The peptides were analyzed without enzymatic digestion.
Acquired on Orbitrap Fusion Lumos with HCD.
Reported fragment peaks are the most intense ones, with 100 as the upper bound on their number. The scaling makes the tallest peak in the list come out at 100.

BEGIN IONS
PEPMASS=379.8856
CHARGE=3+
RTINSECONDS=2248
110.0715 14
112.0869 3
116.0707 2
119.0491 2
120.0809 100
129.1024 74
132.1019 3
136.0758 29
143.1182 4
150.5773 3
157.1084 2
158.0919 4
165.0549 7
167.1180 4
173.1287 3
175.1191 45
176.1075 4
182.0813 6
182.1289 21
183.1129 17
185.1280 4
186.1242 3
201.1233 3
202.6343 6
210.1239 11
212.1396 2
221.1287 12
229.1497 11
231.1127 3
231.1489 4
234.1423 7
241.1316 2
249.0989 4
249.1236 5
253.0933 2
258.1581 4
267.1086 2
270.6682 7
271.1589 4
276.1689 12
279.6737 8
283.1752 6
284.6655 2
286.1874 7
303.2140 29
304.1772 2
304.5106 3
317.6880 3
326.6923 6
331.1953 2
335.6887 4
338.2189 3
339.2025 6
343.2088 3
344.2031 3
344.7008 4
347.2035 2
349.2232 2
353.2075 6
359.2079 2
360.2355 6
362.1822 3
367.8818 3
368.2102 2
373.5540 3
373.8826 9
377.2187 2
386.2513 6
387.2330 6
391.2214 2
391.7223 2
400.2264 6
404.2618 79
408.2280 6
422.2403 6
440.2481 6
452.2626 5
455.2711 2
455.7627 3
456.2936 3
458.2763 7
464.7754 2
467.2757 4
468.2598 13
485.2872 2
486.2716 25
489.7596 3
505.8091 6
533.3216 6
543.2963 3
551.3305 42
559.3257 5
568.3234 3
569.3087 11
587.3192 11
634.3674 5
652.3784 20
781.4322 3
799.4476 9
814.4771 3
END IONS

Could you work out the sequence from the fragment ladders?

Charge 3+ and m/z 379.8856 put the neutral mass of the precursor at 1136.635 Da.

y ions, from the C-terminus, starting at water plus a proton (19.018):
y1 175.1191: +156.1013 = R
y2 303.2140: +128.0949 = K
y3 404.2618: +101.0478 = T
y4 551.3305: +147.0687 = F
y5 652.3784: +101.0479 = T
y6 799.4476: +147.0692 = F
MH+ minus the last y ion: 338.19 = residues left unassigned

Stepping through the b ions from the N-terminus, beginning from a proton (1.007):
b(n) 339.2025: +338.1952 = residues left unassigned
b(n) 486.2716: +147.0691 = F
b(n) 587.3192: +101.0476 = T

Result: {338.1952}FTFTKR, incomplete where a mass is shown.

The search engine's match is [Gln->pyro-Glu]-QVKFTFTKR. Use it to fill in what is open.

338.1952 Da is [Gln->pyro-Glu]-QVK, whose residues add up to 338.195.
The whole peptide comes to 1136.634 Da, against 1136.635 measured.

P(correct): 99%
Explained peaks:
| m/z | ion |
|---|---|
| 112.09 | Imm-R-NH3 |
| 120.08 | Imm-F |
| 157.11 | y1-H2O |
| 158.09 | y1-NH3 |
| 175.12 | y1 |
| 183.11 | a2 |
| 202.63 | y3++ |
| 221.13 | int. FT-CO |
| 231.11 | int. FT-H2O |
| 249.12 | int. FT |
| 276.17 | y4++ |
| 286.19 | y2-NH3 |
| 303.21 | y2 |
| 317.69 | y5-H2O++ |
| 326.69 | y5++ |
| 339.20 | b3 |
| 359.21 | int. KFT-H2O |
| 373.88 | p-H2O+++ |
| 377.22 | int. KFT |
| 386.25 | y3-H2O |
| 387.23 | y3-NH3 |
| 391.22 | y6-H2O++ |
| 391.72 | y6-H2O++ iso1 |
| 400.23 | y6++ |
| 404.26 | y3 |
| 455.27 | y7-H2O++ |
| 455.76 | y7-NH3++ |
| 458.28 | a4 |
| 468.26 | b4-H2O |
| 486.27 | b4 |
| 533.32 | y4-H2O |
| 551.33 | y4 |
| 559.33 | a5 |
| 569.31 | b5-H2O |
| 587.32 | b5 |
| 634.37 | y5-H2O |
| 652.38 | y5 |
| 781.43 | y6-H2O |
| 799.45 | y6 |